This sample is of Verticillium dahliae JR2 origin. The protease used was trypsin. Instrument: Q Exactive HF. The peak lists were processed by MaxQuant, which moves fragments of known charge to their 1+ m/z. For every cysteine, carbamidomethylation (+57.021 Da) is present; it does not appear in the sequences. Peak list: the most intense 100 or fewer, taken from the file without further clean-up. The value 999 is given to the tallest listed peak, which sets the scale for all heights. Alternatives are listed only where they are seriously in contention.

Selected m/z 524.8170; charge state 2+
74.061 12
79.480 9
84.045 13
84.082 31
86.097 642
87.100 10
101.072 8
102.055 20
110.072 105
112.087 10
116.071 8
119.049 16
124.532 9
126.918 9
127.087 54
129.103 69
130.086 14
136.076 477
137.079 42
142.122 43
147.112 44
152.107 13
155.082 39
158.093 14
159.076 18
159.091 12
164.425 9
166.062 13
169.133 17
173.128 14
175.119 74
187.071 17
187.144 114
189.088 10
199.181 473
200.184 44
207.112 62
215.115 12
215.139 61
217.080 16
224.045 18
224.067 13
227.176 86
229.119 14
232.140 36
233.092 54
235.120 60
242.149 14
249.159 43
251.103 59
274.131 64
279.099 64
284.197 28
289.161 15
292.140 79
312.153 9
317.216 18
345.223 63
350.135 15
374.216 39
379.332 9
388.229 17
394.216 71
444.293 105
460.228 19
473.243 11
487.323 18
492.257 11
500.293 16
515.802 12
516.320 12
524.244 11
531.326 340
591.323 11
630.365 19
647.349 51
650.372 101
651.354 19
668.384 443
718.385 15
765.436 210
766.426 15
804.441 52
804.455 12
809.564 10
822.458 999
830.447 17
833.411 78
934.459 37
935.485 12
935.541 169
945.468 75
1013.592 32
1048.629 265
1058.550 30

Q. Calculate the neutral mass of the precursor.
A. 1047.619 Da, found by subtracting 1.00728 from the m/z and multiplying the difference by 2.

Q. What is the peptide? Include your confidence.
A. LIGPHSVIGR
Certainty: near certain
Next best: -

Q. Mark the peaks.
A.
86.097,immonium L/I
87.100,immonium L/I+i
110.072,immonium H
112.087,immonium R-NH3
127.087,internal-GP-CO
155.082,internal-GP
158.093,y1-NH3
175.119,y1
199.181,a2
200.184,a2+i
215.115,y2-NH3
227.176,b2
232.140,y2
235.120,internal-PH
284.197,b3
292.140,internal-GPH
345.223,y3
374.216,y7-H2O²⁺
444.293,y4
500.293,b5-H2O
531.326,y5
591.323,internal-PHSVIG
650.372,y6-H2O
651.354,y6-NH3
668.384,y6
765.436,y7
804.441,y8-H2O
822.458,y8
935.541,y9
1048.629,p

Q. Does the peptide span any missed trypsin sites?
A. The peptide contains none.

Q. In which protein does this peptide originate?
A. Superoxide dismutase [Cu-Zn] (BJF96_g5257, A0A2J8E0L2), residues 107 to 116.